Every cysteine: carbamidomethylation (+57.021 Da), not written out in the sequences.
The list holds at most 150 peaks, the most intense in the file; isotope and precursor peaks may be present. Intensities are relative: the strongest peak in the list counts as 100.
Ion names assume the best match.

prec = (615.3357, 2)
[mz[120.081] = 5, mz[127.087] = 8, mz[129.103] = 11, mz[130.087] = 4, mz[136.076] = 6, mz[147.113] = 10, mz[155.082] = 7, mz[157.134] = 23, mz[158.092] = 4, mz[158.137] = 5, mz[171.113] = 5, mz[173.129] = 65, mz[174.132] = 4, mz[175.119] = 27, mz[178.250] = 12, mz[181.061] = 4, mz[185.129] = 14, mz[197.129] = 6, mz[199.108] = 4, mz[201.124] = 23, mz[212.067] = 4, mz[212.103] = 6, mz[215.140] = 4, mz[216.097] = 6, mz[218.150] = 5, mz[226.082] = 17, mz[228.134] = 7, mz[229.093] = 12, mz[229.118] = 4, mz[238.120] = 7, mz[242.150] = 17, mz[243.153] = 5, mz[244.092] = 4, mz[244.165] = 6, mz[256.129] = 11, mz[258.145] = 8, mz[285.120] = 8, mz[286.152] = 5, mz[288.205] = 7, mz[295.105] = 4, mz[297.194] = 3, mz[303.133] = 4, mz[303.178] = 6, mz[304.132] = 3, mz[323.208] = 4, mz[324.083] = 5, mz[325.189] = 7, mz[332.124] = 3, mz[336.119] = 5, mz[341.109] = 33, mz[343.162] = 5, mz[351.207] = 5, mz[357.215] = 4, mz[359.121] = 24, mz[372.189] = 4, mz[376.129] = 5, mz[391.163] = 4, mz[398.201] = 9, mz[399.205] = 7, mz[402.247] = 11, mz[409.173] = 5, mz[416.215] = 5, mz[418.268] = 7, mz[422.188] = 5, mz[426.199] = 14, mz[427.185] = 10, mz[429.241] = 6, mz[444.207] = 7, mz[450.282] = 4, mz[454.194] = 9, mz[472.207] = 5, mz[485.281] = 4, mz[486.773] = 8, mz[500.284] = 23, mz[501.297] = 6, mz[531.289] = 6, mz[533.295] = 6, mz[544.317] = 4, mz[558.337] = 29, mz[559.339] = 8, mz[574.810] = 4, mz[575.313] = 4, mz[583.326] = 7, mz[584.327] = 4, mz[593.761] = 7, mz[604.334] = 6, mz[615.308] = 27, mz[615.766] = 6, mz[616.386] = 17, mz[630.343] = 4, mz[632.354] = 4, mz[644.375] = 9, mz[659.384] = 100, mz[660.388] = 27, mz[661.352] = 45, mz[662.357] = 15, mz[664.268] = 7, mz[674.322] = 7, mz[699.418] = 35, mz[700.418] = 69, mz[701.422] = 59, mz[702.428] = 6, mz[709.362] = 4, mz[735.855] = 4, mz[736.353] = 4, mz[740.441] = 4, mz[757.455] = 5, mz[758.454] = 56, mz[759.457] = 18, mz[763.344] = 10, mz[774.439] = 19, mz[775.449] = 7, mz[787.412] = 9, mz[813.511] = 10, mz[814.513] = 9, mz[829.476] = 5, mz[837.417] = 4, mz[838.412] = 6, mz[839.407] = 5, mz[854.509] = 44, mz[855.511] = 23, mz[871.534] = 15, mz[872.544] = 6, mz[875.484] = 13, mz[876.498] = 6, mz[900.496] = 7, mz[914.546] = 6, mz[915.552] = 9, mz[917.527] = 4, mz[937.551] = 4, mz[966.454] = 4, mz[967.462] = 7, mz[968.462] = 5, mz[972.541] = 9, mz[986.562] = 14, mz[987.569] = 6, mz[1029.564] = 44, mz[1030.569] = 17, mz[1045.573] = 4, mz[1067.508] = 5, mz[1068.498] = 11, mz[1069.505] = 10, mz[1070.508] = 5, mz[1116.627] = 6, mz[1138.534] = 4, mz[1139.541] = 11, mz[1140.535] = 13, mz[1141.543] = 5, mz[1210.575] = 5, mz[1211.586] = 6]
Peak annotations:
147.11 → y1
218.15 → y2
418.27 → y4
533.30 → y5
604.33 → y6
661.35 → y7
774.44 → y8
875.48 → y9
972.54 → y10
486.77 → y10^2
1029.56 → y11
201.12 → b2
258.15 → b3
129.10 → y1-H2O
130.09 → y1-NH3
429.24 → y9-H2O^2
173.13 → a2
238.12 → internal GPT-H2O
242.15 → internal LGA
256.13 → internal GPT
174.13 → a2 13C
243.15 → internal LGA 13C
662.36 → y7 13C
775.45 → y8 13C
1030.57 → y11 13C
Hits: {"TVGPTLGADSLAK": "probable"}
Elemental formula: C53H92N14O19; Bonds covered: 10 of 12; Residues the ladder does not order: T1-V2, S10-L11
Likely interfering peptide: ENDLVTGVVQR, charge 2, m/z 615.33; its peaks: y1 175.12, b2 244.09, y2 303.18, b3 359.12, y3 402.25, b4 472.21, y5 558.34, y6 659.38, y7 758.45, y8 871.53, y9 986.56

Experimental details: The sample was sourced from Moorella thermoacetica ATCC 39073. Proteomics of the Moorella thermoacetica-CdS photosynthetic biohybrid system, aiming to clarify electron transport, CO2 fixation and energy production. The digestion used trypsin. Instrument used: Orbitrap Fusion Lumos. Fragmentation used: HCD.